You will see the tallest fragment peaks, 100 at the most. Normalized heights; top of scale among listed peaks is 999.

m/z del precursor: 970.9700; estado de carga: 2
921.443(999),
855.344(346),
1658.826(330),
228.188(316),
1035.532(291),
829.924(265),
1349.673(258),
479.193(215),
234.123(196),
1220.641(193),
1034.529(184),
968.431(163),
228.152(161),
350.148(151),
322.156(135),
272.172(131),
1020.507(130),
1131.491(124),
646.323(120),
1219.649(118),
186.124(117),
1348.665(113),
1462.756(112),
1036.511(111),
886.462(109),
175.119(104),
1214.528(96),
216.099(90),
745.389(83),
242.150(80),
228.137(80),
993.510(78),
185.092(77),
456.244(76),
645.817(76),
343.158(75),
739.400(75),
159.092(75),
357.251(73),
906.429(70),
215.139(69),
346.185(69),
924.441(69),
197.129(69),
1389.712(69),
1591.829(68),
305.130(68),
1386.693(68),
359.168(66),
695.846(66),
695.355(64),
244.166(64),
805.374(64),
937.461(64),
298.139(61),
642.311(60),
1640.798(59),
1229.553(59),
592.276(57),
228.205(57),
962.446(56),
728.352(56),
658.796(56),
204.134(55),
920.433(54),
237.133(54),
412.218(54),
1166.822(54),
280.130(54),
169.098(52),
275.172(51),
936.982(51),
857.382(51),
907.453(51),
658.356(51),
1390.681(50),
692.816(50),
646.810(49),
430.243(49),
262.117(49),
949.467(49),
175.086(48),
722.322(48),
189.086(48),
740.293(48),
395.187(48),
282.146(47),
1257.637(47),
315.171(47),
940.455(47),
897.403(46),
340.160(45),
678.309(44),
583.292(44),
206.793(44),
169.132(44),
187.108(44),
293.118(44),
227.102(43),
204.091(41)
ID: WYEIEK[Carboxymethyl]IPTTFENGR (0.75)
Peak identities: 175.119 -> y1+, 346.185 -> y3+, 921.443 -> y8+, 1034.529 -> y9+, 1220.641 -> y10+, 1349.673 -> y11+, 1462.756 -> y12+, 350.148 -> b2+, 479.193 -> b3+, 592.276 -> b4+, 1020.507 -> b7+, 322.156 -> a2+, 159.092 -> imm. W

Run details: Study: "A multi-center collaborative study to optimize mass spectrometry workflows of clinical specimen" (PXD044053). Sample species: Homo sapiens. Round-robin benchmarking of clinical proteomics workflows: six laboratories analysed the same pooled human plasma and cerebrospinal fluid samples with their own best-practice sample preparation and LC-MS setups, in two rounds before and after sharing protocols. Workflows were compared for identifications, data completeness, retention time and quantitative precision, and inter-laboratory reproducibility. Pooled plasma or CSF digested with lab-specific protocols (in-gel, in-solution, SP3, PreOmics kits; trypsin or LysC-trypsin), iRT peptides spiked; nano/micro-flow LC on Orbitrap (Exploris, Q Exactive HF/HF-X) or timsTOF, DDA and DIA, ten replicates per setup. Cleavage enzyme: trypsin. Precursors were fragmented using HCD.